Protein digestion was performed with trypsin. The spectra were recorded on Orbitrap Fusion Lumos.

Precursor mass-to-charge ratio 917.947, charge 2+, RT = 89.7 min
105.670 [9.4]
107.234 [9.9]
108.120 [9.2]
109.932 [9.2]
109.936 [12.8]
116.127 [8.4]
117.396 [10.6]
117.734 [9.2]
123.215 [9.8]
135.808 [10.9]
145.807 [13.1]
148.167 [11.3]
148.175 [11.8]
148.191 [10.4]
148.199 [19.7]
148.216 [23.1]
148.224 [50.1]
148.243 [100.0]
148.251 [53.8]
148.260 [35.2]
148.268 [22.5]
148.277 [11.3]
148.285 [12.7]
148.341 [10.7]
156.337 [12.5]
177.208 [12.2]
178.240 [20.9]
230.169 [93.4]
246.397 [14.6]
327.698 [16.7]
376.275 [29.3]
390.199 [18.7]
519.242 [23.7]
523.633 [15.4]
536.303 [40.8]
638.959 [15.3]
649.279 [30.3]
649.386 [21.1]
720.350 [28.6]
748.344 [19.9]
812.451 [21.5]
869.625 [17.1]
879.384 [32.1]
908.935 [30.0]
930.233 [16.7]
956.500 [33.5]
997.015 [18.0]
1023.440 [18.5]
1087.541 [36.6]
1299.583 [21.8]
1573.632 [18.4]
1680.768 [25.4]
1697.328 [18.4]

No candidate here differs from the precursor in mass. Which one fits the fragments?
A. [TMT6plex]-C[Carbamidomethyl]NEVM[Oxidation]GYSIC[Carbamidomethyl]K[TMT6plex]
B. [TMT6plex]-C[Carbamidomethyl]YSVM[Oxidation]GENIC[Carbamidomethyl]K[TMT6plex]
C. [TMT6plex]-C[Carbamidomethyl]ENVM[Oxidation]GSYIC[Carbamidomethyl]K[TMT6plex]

C
The matched b and y ions number 7 for A, 5 for B and 10 for C.

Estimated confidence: 99%
Ion assignments: 230.169 (cleaved tag); 376.275 (y1); 390.199 (b1); 519.242 (b2); 536.303 (y2); 649.386 (y3); 812.451 (y4); 879.384 (b5); 908.935 (parent-H2O^2); 956.500 (y6); 1023.440 (b7); 1299.583 (b9)